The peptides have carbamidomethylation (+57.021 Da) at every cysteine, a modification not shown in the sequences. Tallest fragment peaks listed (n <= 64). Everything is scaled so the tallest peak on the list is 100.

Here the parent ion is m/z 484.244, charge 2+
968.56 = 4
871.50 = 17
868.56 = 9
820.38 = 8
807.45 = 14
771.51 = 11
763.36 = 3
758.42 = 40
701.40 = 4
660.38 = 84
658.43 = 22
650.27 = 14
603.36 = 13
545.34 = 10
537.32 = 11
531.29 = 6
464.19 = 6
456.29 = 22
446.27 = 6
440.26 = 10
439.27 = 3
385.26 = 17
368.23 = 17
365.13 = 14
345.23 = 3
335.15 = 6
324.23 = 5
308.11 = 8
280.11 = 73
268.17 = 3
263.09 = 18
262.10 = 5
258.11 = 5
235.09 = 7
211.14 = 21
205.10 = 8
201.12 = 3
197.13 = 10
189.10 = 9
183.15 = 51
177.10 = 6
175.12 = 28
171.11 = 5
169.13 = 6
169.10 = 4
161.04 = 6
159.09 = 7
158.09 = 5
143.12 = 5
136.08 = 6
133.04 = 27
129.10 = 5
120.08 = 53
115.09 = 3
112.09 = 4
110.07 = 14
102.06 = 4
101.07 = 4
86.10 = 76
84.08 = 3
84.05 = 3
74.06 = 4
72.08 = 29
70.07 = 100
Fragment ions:
175.12 → y1 +R
385.26 → y3 +PL
456.29 → y4 +A
603.36 → y5 +F
660.38 → y6 +G
807.45 → y7 +F
308.11 → b2 +CF
365.13 → b3 +G
158.09 → y1-NH3
368.23 → y3-NH3
439.27 → y4-NH3
133.04 → a1
280.11 → a2
169.10 → internal AP
177.10 → internal FG-CO
183.15 → internal PL-CO
205.10 → internal FG
211.14 → internal PL
70.07 → P immonium
86.10 → L/I immonium
112.09 → R-NH3 immonium
120.08 → F immonium
First choice: CFGFAPLR
Confidence: 0.99
Molecular formula: C45H66N12O10S
Calculated mass: 966.4746 Da
Share of listed intensity explained: 64%
Cleavages seen: 6 of 7
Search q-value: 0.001
Organism: Streptomyces rimosus
Residues the ladder does not order: P6-L7

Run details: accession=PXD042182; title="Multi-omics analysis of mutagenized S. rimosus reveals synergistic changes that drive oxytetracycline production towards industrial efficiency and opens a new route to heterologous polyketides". Sample origin: Streptomyces rimosus subsp. rimosus. Conditions of this sample: material: cells. The proteins had been digested by trypsin. Acquisition instrument: Q Exactive HF. The peak lists were processed by MaxQuant, which moves fragments of known charge to their 1+ m/z.